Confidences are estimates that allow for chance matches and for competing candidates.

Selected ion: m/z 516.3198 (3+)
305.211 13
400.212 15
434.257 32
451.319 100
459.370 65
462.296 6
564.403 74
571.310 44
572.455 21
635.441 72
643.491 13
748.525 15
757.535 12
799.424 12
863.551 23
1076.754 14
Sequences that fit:
1. (tmtpro)-EHLDIAIK(tmtpro)	99%
Mods: a TMTpro tag on the N-terminus and a TMTpro tag on K8
Formula: C58[13C]14H121N13[15N]4O19
Monoisotopic mass: 1545.9376 Da
Precursor mass error: -0.0 ppm
Bond coverage: 7 of 7
Organism: Homo sapiens
Neutral mass: 1545.938 Da
Stretches of unproven order: none
Fragment assignments:
305.211 13 ?
400.212 15 b4^2
434.257 32 b1
451.319 100 y1
459.370 65 ?
462.296 6 ?
564.403 74 y2
571.310 44 b2
572.455 21 ?
635.441 72 y3
643.491 13 ?
748.525 15 y4
757.535 12 ?
799.424 12 b4
863.551 23 y5
1076.754 14 ?

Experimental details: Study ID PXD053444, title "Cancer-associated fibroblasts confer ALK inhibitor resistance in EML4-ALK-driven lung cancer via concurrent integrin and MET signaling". The sample under study is from Homo sapiens. Urea lysis, reduction/alkylation, Lys-C digestion, TMTpro 16-plex labelling, pooling, high-pH reversed-phase fractionation into 24 concatenated fractions; nanoLC C18 120-min gradient, Q Exactive HF-X, top-20 DDA. Sample conditions: run type: fraction series; extract: whole proteome (no phospho-enrichment); tmt channels: vehicle (DMSO) or ALK inhibitor (AL1), monoculture or coculture with fibroblasts, 4 replicates each; fraction: 14.